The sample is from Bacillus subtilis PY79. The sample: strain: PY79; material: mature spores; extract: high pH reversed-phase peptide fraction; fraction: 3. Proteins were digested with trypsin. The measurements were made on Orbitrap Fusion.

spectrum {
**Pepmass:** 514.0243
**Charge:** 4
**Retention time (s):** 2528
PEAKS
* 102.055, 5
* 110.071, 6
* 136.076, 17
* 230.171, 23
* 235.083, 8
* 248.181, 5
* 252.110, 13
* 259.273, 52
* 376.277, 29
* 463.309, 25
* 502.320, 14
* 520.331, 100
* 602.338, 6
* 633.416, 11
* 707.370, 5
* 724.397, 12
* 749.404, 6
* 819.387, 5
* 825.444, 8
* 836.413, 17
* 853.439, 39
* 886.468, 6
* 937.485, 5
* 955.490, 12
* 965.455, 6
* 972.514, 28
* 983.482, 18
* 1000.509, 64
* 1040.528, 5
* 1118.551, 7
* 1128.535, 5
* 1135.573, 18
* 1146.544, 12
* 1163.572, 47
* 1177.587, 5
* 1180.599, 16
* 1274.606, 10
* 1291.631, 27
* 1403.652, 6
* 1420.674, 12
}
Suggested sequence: NHDK[+229.1629]EFYQEIGSK[+229.1629]
Assignment confidence: high, 99%
PTMs: a TMT 6/10/11-plex tag on K4 and a TMT 6/10/11-plex tag on K13
Formula: C86[13C]8H143N21[15N]2O28
Calculated mass: 2052.0682 Da
Precursor mass error: -0.1 ppm
Matched intensity: 82%
Source protein: Glucose starvation-inducible protein B (gsiB, P26907)
Protein positions: 103-115
Neutral mass: 2052.068 Da
Residues whose order the peaks leave open: N1-H2, D3-K4
Peak assignments: Imm-E at 102.055, Imm-H at 110.071, Imm-Y at 136.076, intact tag at 230.171, b2-NH3 at 235.083, b2 at 252.110, y1 at 376.277, y2 at 463.309, y3-H2O at 502.320, y3 at 520.331, DK[+229.1629]E internal at 602.338, y4 at 633.416, b4-NH3 at 707.370, b4 at 724.397, DK[+229.1629]EF internal at 749.404, a5 at 825.444, b5-NH3 at 836.413, b5 at 853.439, a6 at 972.514, b6-NH3 at 983.482, b6 at 1000.509, a7 at 1135.573, b7-NH3 at 1146.544, b7 at 1163.572, b8-NH3 at 1274.606, b8 at 1291.631, b9-NH3 at 1403.652, b9 at 1420.674